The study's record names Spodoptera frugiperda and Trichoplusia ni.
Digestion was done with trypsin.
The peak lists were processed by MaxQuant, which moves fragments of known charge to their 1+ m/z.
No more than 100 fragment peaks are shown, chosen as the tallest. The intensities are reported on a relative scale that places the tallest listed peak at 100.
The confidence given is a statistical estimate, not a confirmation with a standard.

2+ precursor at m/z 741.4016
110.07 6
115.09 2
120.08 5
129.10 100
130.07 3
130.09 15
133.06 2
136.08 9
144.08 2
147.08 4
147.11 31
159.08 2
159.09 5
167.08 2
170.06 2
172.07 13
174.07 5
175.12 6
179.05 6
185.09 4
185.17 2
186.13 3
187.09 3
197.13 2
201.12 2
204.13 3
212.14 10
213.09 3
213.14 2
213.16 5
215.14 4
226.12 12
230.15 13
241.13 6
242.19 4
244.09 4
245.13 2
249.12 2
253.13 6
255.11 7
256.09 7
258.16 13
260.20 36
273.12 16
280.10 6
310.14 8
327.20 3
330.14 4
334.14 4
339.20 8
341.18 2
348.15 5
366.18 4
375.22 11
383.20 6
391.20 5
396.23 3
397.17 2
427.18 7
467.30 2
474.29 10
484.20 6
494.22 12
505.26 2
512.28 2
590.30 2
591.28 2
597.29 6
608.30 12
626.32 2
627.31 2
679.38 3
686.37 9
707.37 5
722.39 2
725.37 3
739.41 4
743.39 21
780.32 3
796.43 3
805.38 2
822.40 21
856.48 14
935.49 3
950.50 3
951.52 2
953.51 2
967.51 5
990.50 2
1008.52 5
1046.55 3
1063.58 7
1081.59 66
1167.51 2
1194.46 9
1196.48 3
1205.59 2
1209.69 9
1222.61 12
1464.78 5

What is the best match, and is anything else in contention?
NGTKPQLGPDVDLK
P(correct): 0.99
Other candidates: none found

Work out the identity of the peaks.
129.10 = y1-18, 1081.59 = y10, 260.20 = y2, 147.11 = y1, 743.39 = y7, 273.12 = b3, 130.09 = y1-17, 856.48 = y8, 172.07 = b2, 230.15 = internal TK, 608.30 = internal PQLGPD, 226.12 = internal PQ, 1222.61 = b12, 375.22 = y3, 474.29 = y4, 212.14 = internal TK-18, 1209.69 = y11, 686.37 = y6, 339.20 = internal PQL, 255.11 = b3-18, 427.18 = internal PDVD, 1063.58 = y10-18, 256.09 = b3-17, 967.51 = y9-17, 1008.52 = b10, 739.41 = b7, 242.19 = y2-18, 185.09 = internal PD-28, 796.43 = b8, 213.09 = internal PD, 327.20 = internal TKP, 245.13 = a3, 990.50 = b10-18, 159.08 = internal GT, 467.30 = internal KPQL, 144.08 = a2, 626.32 = b6